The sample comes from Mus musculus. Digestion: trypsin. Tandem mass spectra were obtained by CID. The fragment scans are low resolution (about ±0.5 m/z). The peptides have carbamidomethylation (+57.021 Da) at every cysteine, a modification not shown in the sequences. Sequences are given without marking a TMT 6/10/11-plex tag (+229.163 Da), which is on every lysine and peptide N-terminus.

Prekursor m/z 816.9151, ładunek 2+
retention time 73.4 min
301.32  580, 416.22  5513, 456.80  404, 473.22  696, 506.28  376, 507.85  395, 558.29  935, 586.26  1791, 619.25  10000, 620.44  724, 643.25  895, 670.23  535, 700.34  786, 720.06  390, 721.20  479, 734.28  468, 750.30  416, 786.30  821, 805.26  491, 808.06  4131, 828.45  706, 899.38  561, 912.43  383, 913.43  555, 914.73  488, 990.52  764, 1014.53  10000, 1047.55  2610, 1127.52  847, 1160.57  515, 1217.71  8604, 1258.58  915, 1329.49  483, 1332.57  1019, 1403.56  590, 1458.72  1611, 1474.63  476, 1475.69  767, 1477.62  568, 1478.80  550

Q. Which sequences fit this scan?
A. {"ADGLGGQADLMAER": 0.99}

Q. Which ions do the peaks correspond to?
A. b1 301.32, b2 416.22, b3 473.22, y4 506.28, a4 558.29, b4 586.26, y5 619.25, y5 isotope 620.44, b5 643.25, b6 700.34, y6 734.28, y7 805.26, parent-H2O^2+ 808.06, b7 828.45, b8 899.38, y9 990.52, b9 1014.53, y10 1047.55, b10 1127.52, y11 1160.57, y12 1217.71, b11 1258.58, b12 1329.49, y13 1332.57, b13 1458.72

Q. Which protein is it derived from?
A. Synaptic vesicle glycoprotein 2B (Sv2b, Q8BG39), residues 71 to 84.

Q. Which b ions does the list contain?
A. b1, b2, b3, b4, b5, b6, b7, b8, b9, b10, b11, b12 and b13.

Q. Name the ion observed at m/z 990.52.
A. m/z 990.52: y9, the last 9 residues (GQADLMAER), charge 1+.